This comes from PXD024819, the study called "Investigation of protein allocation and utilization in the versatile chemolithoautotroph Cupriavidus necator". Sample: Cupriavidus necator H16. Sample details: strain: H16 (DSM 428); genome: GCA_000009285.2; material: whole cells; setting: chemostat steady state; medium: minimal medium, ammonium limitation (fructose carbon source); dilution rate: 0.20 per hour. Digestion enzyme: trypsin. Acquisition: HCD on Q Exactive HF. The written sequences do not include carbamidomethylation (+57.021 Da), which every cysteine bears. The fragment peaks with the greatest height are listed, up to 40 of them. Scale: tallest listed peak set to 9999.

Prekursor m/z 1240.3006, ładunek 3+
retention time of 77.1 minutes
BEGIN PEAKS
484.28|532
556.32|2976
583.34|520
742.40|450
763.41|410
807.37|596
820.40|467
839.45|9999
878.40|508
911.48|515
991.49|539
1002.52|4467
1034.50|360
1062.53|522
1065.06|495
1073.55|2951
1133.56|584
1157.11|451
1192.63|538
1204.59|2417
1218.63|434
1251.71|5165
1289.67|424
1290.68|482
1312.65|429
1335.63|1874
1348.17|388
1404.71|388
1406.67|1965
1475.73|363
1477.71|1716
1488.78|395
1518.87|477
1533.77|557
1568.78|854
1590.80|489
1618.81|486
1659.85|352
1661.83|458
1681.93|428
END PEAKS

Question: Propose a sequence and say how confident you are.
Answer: LLEQVAQELARPGLYFGGDALAAMMAYPWPGNIR
Match confidence: 99%

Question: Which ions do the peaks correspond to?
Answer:
| m/z | ion |
|---|---|
| 484.28 | b4 |
| 556.32 | y5 |
| 583.34 | b5 |
| 742.40 | y6 |
| 839.45 | y7 |
| 911.48 | b8 |
| 1002.52 | y8 |
| 1065.06 | b20++ |
| 1073.55 | y9 |
| 1157.11 | b22++ |
| 1192.63 | b23++ |
| 1204.59 | y10 |
| 1251.71 | b11 |
| 1312.65 | y24++ |
| 1335.63 | y11 |
| 1348.17 | y25++ |
| 1404.71 | y26++ |
| 1406.67 | y12 |
| 1477.71 | y13 |
| 1518.87 | b14 |
| 1568.78 | y29++ |
| 1590.80 | y14 |
| 1661.83 | y15 |
| 1681.93 | b15 |

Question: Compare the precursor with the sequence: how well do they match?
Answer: Expected m/z 1240.3006; deviation 0.0 ppm.

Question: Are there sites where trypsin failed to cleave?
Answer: None.